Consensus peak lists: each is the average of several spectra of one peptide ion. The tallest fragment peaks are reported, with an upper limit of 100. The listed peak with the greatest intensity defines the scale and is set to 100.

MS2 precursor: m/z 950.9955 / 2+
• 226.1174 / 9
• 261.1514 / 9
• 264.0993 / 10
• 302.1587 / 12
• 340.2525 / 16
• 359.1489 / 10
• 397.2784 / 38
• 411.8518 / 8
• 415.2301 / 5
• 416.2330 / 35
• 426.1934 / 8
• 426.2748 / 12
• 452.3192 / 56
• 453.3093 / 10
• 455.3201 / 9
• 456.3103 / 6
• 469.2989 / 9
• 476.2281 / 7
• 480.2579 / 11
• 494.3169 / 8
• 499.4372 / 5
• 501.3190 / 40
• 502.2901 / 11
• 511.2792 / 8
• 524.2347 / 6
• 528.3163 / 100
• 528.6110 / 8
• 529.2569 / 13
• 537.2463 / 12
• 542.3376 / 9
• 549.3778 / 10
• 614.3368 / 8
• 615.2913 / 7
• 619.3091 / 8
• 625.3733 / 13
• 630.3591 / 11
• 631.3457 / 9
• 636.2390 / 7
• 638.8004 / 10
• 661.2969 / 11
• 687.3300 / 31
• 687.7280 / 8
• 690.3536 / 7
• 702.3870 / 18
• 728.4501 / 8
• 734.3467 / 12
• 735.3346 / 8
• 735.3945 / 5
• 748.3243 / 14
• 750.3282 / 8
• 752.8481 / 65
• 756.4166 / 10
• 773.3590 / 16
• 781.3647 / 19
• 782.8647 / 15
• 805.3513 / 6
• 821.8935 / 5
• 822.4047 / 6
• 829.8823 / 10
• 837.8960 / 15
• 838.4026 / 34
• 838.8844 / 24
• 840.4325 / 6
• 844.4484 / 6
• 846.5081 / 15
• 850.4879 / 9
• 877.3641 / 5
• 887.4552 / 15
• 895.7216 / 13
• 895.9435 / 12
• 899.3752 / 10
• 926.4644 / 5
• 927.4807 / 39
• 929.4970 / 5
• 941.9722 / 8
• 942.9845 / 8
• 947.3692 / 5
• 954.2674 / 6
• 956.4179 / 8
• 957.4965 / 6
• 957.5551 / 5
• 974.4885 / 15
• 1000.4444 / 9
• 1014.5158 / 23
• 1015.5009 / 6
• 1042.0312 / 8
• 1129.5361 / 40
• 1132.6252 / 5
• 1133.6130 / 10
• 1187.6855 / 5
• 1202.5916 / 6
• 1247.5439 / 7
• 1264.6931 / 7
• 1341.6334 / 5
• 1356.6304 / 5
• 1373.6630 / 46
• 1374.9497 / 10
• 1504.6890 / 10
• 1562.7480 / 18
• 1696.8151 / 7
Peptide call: ILLGMPFDSPEAQQLNK - very strong
Elemental formula: C85H137N21O26S
Share of listed intensity explained: 40%
Bond coverage: 11 of 16
Order not shown by the fragments: P10-A12, Q14-L15, N16-K17
Identified fragments: 528.3163 is b5 | 752.8481 is y13^2 | 1373.6630 is y12 | 1129.5361 is y10 | 927.4807 is y8 | 397.2784 is b4 | 687.3300 is y12^2 | 1014.5158 is y9 | 781.3647 is y14^2 | 340.2525 is b3 | 837.8960 is y15^2 | 887.4552 is b8 | 974.4885 is b9 | 625.3733 is b6 | 630.3591 is y5 | 502.2901 is y4 | 638.8004 is y11^2 | 1504.6890 is y13 | 261.1514 is y2 | 941.9722 is precursor-H2O^2 | 426.1934 is PEAQ internal | 1356.6304 is y12-NH3 | 415.2301 is LLGM internal

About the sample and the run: Organism(s): Zea mays. Fragmentation was carried out by CID.